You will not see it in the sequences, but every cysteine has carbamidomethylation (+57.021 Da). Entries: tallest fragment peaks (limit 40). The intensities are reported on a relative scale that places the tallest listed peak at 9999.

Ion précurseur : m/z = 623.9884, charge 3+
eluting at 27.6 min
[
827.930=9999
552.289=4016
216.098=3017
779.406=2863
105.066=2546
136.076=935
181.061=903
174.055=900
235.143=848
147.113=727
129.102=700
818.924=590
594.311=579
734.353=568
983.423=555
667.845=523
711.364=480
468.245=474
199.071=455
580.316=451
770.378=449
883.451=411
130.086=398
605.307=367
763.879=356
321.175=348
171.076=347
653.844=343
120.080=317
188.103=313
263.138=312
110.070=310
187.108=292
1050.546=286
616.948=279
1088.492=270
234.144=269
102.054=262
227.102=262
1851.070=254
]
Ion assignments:
y1: 147.11
y2: 234.14
y3: 321.18
y4: 468.25
y5: 605.31
y6: 734.35
y14²⁺: 779.41
y15²⁺: 827.93
y15³⁺: 552.29
b2: 216.10
y1-H2O: 129.10
y1-NH3: 130.09
y15-H2O²⁺: 818.92
y16-NH3²⁺: 883.45
b2-NH3: 199.07
a2: 188.10
imm. E: 102.05
imm. H: 110.07
imm. F: 120.08
Ranking:
1) SQPPARLISGEEHFSSK (0.99)
Monoisotopic mass: 1868.9381 Da
Intensity explained: 68%
Backbone bonds with an ion: 8 of 16
Protein: DCN1-like protein 5 (DCUN1D5, Q9BTE7)
Protein positions: 33-49
Species: Homo sapiens

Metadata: Species of origin: Homo sapiens. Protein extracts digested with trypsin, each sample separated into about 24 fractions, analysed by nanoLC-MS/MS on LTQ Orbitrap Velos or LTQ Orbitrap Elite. The enzyme used for digestion was trypsin. Peptides were fragmented with HCD.